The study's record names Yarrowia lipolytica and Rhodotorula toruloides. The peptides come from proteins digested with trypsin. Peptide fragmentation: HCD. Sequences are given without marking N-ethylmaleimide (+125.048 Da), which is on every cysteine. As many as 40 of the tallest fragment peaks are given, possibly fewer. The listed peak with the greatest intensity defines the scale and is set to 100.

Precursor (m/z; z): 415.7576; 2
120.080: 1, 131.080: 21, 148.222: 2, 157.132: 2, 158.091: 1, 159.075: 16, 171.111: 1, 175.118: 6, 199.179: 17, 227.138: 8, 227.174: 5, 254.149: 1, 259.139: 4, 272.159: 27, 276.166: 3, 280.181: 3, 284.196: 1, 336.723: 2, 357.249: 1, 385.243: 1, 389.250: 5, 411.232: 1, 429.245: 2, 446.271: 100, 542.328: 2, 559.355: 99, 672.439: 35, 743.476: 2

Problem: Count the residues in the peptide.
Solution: Residues: 8.

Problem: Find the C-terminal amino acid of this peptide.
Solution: That is arginine (R).

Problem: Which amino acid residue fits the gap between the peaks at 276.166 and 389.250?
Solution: They sit 113.084 apart, and that matches leucine or isoleucine (L/I) (residue mass 113.084).

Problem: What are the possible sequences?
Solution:
1) SAIIGLTR 0.99

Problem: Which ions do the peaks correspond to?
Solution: a2 131.080; y1-17 158.091; b2 159.075; int. IG 171.111; y1 175.118; int. II-28 199.179; int. II 227.174; b3-18 254.149; y2-17 259.139; b3 272.159; y2 276.166; y5^2 280.181; int. IIG 284.196; y6^2 336.723; a4 357.249; b4 385.243; y3 389.250; y4-17 429.245; y4 446.271; y5-17 542.328; y5 559.355; y6 672.439; y7 743.476

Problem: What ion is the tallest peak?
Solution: The m/z 446.271 peak is y4, meaning the last 4 residues (GLTR), charge 1+.

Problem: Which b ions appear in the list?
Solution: b2, b3 and b4.

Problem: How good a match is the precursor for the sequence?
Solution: Referenced to the computed m/z of 415.7584, the error is -1.8 ppm.

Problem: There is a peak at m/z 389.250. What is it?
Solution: It is y3 at m/z 389.250: the last 3 residues (LTR), charge 1+.